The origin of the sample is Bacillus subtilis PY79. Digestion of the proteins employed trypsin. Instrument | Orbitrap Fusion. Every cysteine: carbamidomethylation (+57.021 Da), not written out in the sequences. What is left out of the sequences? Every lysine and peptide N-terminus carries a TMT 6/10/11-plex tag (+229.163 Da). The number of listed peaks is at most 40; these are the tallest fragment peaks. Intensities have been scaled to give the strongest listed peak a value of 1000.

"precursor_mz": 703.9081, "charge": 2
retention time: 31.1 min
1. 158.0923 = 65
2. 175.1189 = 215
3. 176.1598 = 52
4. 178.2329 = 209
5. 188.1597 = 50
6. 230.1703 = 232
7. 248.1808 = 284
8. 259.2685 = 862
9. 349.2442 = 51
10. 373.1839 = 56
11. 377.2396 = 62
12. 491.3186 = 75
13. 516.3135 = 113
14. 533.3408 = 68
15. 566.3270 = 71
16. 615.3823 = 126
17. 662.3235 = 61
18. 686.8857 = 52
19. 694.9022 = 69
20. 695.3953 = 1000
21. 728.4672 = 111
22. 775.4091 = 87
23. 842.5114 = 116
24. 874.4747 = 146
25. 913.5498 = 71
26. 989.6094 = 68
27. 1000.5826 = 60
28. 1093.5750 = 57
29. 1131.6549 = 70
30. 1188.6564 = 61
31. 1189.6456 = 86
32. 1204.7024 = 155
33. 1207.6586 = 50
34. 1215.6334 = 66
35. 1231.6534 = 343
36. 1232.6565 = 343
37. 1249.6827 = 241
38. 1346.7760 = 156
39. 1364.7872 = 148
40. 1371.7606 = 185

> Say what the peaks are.
y1 = 175.1189, y6 = 662.3235, y7 = 775.4091, y8 = 874.4747, b1 = 377.2396, b2 = 533.3408, b8 = 1131.6549, b8 2+ = 566.3270, y1-NH3 = 158.0923, y3-NH3 = 373.1839, b2-NH3 = 516.3135, b3-NH3 = 615.3823, b4-NH3 = 728.4672, b5-NH3 = 842.5114, b6-NH3 = 913.5498, b7-NH3 = 1000.5826, a1 = 349.2442, precursor-H2O 2+ = 694.9022, precursor-NH3 2+ = 695.3953, tag ion = 230.1703

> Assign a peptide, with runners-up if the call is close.
FRVINASNTR [confident, 99%]

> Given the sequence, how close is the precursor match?
Calculated m/z 703.9069 implies an error of +1.7 ppm.

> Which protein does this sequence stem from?
Laccase (cotA, P07788), residues 252 to 261.